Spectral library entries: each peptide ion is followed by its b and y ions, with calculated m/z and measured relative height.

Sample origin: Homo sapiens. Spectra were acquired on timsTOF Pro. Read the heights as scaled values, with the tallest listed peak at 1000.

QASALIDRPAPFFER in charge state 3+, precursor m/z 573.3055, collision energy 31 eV
(348.1792 m/z, 709) = y5++,
(451.2299 m/z, 392) = y3+,
(510.2747 m/z, 254) = y8++,
(567.7881 m/z, 725) = y9++,
(624.3302 m/z, 1000) = y10++,
(680.8723 m/z, 450) = y11++,
(695.3511 m/z, 746) = y5+,
(716.3908 m/z, 217) = y12++,
(759.9068 m/z, 661) = y13++,
(795.4254 m/z, 619) = y14++,
(863.4410 m/z, 693) = y7+

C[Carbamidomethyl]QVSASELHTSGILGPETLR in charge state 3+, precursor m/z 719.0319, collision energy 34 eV
(288.2030 m/z, 392) = y2+,
(289.0965 m/z, 612) = b2+,
(388.1649 m/z, 116) = b3+,
(518.2933 m/z, 349) = y4+,
(557.2533 m/z, 677) = b10++,
(615.3461 m/z, 250) = y5+,
(672.3675 m/z, 341) = y6+,
(685.8221 m/z, 500) = b13++,
(770.8749 m/z, 336) = b15++,
(785.4516 m/z, 138) = y7+,
(805.4308 m/z, 1000) = y15++,
(840.9494 m/z, 780) = y16++,
(875.3928 m/z, 155) = b8+,
(884.4654 m/z, 358) = y17++,
(933.9996 m/z, 513) = y18++,
(934.4464 m/z, 466) = b18++,
(955.5571 m/z, 323) = y9+,
(1042.5891 m/z, 302) = y10+,
(1143.6368 m/z, 267) = y11+,
(1280.6957 m/z, 39) = y12+

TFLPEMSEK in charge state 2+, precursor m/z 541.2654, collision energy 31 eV
(249.1234 m/z, 160) = b2+,
(276.1554 m/z, 135) = y2+,
(363.1874 m/z, 141) = y3+,
(494.2279 m/z, 289) = y4+,
(623.2705 m/z, 183) = y5+,
(720.3232 m/z, 1000) = y6+,
(833.4073 m/z, 447) = y7+,
(980.4758 m/z, 102) = y8+

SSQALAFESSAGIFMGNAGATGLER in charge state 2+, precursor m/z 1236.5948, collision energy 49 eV
(374.1670 m/z, 1000) = b4+,
(417.2456 m/z, 507) = y3+,
(474.2671 m/z, 390) = y4+,
(487.2511 m/z, 397) = b5+,
(558.2882 m/z, 831) = b6+,
(575.3148 m/z, 787) = y5+,
(646.3519 m/z, 360) = y6+,
(705.3566 m/z, 618) = b7+,
(834.3992 m/z, 397) = b8+,
(945.4749 m/z, 559) = y10+,
(1076.5154 m/z, 882) = y11+,
(1079.5004 m/z, 427) = b11+,
(1223.5837 m/z, 316) = y12+,
(1393.6892 m/z, 353) = y14+,
(1396.6743 m/z, 463) = b14+